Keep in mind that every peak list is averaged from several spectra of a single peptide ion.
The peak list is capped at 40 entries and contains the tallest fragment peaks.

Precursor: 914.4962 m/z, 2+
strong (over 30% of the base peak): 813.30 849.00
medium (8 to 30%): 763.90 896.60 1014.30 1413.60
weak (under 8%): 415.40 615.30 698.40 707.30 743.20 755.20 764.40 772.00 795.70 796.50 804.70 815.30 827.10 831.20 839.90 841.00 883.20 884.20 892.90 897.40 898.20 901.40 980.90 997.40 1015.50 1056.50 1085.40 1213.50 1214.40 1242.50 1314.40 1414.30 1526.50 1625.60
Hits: {"QELTNWEIAQTVLVAL": "probable"}
PTMs: none; Molecular formula: C83H134N20O26; Share of listed intensity explained: 14%; From protein: Vitellogenin-1 (VTG1, P87498); Position in protein: 389-404; Protein's organism: Gallus gallus
Fragment ions: 615.30 y6 | 1056.50 y10 | 901.40 b7 | 1014.30 b8 | 1085.40 b9 | 1213.50 b10 | 1413.60 b12 | 755.20 b6-NH3 | 884.20 b7-NH3 | 1214.40 b10 isotope

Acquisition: The biological material was derived from Gallus gallus. Precursor fragmentation: CID. Fragment tolerance: 0.5 m/z.